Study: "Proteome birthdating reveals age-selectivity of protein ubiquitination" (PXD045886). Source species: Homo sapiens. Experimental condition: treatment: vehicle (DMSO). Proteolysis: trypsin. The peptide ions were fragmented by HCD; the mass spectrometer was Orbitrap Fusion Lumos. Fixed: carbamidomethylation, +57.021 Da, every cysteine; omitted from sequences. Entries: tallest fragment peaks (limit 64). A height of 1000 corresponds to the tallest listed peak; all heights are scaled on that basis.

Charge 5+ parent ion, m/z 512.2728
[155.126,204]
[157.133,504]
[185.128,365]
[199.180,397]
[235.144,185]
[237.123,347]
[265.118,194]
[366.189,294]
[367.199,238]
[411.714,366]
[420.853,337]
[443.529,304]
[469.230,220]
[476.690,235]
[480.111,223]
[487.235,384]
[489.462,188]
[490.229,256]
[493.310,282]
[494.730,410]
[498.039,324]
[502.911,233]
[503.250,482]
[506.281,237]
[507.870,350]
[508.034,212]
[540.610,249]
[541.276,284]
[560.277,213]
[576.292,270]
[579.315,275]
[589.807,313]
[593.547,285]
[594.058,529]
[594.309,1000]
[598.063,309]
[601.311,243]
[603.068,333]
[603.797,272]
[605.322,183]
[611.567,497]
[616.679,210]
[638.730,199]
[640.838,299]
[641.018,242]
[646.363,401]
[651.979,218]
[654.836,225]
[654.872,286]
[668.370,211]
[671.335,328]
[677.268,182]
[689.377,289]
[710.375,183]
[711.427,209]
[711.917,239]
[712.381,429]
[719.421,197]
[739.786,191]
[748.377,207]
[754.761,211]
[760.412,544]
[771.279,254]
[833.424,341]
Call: not identified
Precursor neutral mass: 2556.328 Da